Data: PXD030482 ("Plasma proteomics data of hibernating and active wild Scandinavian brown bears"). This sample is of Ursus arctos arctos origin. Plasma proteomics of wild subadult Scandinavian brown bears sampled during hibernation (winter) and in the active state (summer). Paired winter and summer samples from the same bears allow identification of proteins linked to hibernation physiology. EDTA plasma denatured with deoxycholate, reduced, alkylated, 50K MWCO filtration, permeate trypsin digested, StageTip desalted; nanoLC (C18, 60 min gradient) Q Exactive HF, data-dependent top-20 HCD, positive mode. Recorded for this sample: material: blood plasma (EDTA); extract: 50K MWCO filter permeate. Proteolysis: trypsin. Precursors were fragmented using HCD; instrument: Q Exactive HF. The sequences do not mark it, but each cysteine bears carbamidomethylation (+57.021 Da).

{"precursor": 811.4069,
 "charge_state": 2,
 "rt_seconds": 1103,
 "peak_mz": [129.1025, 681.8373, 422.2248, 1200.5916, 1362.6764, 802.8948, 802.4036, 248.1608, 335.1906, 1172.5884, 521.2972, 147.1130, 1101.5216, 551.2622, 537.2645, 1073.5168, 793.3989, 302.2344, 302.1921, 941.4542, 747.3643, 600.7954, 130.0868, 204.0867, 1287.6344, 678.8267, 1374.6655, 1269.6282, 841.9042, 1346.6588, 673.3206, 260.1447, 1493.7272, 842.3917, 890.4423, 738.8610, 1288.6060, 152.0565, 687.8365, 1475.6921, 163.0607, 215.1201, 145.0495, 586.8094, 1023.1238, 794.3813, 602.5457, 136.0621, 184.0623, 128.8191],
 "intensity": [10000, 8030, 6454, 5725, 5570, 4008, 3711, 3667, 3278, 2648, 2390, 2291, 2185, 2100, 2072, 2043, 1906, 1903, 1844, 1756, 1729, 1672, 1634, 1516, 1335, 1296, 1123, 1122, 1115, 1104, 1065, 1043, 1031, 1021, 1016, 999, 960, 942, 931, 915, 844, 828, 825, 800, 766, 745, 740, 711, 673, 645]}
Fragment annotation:
147.1130 y1 +K
248.1608 y2 +T
335.1906 y3 +S
422.2248 y4 +S
521.2972 y5 +V
1362.6764 y12
681.8373 y12 2+
1493.7272 y13 +M
747.3643 y13 2+
260.1447 b2 +KM
1101.5216 b9
551.2622 b9 2+
1200.5916 b10 +V
600.7954 b10 2+
1287.6344 b11 +S
1374.6655 b12 +S
687.8365 b12 2+
1475.6921 b13 +T
129.1025 y1-H2O
130.0868 y1-NH3
673.3206 y12-NH3 2+
1269.6282 b11-H2O
678.8267 b12-H2O 2+
1172.5884 a10
1346.6588 a12
802.4036 precursor-H2O 2+
802.8948 precursor-NH3 2+
Peptide matches:
- KMPERGECIVSSTK (prob. 99%)
Precursor error: +1.8 ppm; Bonds covered: 7 of 13; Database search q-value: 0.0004; Residues the ladder does not order: P3-I9